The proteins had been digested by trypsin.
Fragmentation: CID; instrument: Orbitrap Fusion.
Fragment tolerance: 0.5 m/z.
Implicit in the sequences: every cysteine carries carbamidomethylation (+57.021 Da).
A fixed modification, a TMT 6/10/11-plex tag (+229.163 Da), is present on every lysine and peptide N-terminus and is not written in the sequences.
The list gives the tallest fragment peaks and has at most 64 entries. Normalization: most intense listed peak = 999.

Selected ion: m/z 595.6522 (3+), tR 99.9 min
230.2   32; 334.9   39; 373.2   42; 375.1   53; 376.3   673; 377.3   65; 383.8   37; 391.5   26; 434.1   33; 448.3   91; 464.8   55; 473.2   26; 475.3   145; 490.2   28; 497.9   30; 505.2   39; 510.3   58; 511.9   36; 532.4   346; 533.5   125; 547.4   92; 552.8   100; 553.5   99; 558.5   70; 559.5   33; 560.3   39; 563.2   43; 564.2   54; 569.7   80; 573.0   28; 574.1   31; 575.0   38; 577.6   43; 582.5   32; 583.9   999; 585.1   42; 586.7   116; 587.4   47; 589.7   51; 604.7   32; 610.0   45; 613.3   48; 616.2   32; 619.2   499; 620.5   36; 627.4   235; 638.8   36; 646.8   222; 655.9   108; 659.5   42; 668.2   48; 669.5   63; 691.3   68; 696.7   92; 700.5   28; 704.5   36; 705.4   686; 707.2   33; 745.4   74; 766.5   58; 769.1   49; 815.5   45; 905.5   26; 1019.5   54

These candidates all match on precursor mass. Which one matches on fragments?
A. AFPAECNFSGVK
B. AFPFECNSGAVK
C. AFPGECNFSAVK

Answer: A

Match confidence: 0.99
Fragment matches: 376.3: y1, 377.3: y1 13C, 448.3: b2, 475.3: y2, 510.3: b7²⁺, 532.4: y3, 533.5: y3 13C, 583.9: b8²⁺, 627.4: b9²⁺, 646.8: b10-H2O²⁺, 655.9: b10²⁺, 669.5: y10²⁺, 705.4: b11²⁺, 745.4: b5, 766.5: y5, 905.5: b6, 1019.5: b7